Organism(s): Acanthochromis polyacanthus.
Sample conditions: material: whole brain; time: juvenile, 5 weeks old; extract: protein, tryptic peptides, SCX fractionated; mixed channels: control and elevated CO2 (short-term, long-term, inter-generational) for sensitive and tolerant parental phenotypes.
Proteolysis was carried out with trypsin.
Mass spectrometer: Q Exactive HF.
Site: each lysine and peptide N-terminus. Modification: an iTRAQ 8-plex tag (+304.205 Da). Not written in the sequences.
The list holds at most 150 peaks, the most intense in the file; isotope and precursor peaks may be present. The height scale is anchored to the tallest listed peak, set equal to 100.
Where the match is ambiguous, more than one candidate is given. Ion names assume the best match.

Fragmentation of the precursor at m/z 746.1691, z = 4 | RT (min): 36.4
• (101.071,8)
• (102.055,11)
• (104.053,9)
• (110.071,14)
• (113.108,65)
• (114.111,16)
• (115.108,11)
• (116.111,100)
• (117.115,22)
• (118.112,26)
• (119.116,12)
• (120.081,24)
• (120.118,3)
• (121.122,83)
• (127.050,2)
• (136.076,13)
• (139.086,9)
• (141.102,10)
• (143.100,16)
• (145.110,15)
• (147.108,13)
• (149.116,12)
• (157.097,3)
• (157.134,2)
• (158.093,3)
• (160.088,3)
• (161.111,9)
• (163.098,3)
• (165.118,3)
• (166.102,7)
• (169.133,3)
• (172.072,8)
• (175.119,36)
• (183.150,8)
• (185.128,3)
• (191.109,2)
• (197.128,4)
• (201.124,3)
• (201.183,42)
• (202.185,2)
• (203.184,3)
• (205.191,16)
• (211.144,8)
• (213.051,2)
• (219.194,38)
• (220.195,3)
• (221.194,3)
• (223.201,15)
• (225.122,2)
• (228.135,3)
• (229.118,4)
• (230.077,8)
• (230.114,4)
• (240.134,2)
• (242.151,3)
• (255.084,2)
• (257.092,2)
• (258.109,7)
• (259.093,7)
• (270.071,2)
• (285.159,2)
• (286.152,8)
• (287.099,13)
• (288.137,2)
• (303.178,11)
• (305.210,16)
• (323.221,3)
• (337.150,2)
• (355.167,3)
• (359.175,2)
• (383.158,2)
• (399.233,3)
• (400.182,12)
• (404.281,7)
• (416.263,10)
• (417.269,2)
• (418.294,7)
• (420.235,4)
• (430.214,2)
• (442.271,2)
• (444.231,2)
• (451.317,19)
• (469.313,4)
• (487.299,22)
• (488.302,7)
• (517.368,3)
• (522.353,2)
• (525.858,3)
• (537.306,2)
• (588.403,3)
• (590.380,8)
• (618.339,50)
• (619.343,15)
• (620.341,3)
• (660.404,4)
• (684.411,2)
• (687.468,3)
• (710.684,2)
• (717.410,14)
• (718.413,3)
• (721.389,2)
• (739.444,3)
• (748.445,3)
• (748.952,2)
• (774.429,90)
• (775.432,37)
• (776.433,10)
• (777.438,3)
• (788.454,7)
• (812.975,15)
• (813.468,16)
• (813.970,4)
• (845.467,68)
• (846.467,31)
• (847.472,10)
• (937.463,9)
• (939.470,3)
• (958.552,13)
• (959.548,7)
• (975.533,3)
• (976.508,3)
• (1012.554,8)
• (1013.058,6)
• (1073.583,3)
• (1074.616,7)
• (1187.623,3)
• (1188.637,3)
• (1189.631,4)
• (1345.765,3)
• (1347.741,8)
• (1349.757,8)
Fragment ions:
101.07 Q immonium
102.06 E immonium
104.05 M immonium
113.11 reporter
114.11 reporter
115.11 reporter
116.11 reporter
117.12 reporter
118.11 reporter
119.12 reporter
120.12 reporter
121.12 reporter
157.10 internal GV
157.13 internal LA-CO
158.09 y1-NH3
172.07 internal GN
175.12 y1
185.13 internal LA
201.12 internal DL-CO
228.14 internal AGV
229.12 internal DL
230.08 internal ND
230.11 internal TQ
242.15 internal LQ
258.11 internal QE
286.15 y2-NH3
287.10 internal GND
288.14 internal GVM
303.18 y2
359.18 internal AGVM
399.23 y3-NH3
400.18 internal LGND
416.26 y3
417.27 y3 13C
444.23 internal MALQ
469.31 b3++
487.30 y4
488.30 y4 13C
525.86 b4++
590.38 b5++
618.34 y5
619.34 y5 13C
620.34 y5 13C2
684.41 b7++
717.41 y6
718.41 y6 13C
739.44 b8-H2O++
748.45 b8++
748.95 b8++ 13C
774.43 y7
775.43 y7 13C
776.43 y7 13C2
777.44 y7 13C3
812.98 b9++
845.47 y8
846.47 y8 13C
847.47 y8 13C2
958.55 y9
959.55 y9 13C
1012.55 b13++
1013.06 b13++ 13C
1073.58 y10
1187.62 y11
Rank 1: TKVIESTQELGNDLAGVMALQR (99%)
Mods: only the fixed ones | Formula: C114[13C]14H221N35[15N]2O41S | Calculated monoisotopic mass: 2980.6477 Da | Error: -0.1 ppm | Explained intensity: 66% | Backbone bonds with an ion: 17 of 21 | From protein: Spectrin beta chain (A0A3Q1EEU2) | Protein positions: 895-916 | Measured neutral mass: 2980.647 Da | Stretches of unproven order: T1-V3, S6-T7, L10-G11